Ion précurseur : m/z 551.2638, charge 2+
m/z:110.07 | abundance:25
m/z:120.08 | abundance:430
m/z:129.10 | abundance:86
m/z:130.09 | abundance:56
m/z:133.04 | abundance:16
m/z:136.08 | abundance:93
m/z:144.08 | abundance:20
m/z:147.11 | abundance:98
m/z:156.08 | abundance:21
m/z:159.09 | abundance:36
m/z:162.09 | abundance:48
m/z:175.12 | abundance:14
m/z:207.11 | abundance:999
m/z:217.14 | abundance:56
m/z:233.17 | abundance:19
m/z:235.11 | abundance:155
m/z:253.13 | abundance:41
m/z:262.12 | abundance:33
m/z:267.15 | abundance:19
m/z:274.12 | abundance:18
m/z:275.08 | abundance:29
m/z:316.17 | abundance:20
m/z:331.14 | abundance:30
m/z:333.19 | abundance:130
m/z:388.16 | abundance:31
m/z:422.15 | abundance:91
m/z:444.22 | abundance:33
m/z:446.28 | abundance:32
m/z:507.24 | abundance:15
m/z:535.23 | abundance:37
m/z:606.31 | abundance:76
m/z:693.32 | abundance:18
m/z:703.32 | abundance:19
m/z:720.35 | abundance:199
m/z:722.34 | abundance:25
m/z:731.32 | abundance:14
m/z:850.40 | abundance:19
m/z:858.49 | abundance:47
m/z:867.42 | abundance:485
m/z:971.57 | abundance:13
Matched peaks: 147.11 (y1), 333.19 (y2), 446.28 (y3), 606.31 (y4), 720.35 (y5), 867.42 (y6), 235.11 (b2), 129.10 (y1-H2O), 130.09 (y1-NH3), 316.17 (y2-NH3), 703.32 (y5-NH3), 850.40 (y6-NH3), 207.11 (a2), 262.12 (int(FN)), 274.12 (int(C[Carbamidomethyl]L)), 275.08 (int(NC[Carbamidomethyl])), 388.16 (int(NC[Carbamidomethyl]L)), 422.15 (int(FNC[Carbamidomethyl])), 535.23 (int(FNC[Carbamidomethyl]L)), 120.08 (imm F), 133.04 (imm C(cam)), 159.09 (imm W)
Assignment: SFFNC[Carbamidomethyl]LWK [0.99]
Elemental formula: C53H72N12O12S
Calculated monoisotopic mass: 1100.5113 Da
Bonds covered: 6 of 7
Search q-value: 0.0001

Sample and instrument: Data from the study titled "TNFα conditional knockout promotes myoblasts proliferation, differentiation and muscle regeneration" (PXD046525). Taxonomy: Mus musculus. The digesting enzyme was trypsin. Spectra from Orbitrap Exploris 480, fragmentation method HCD.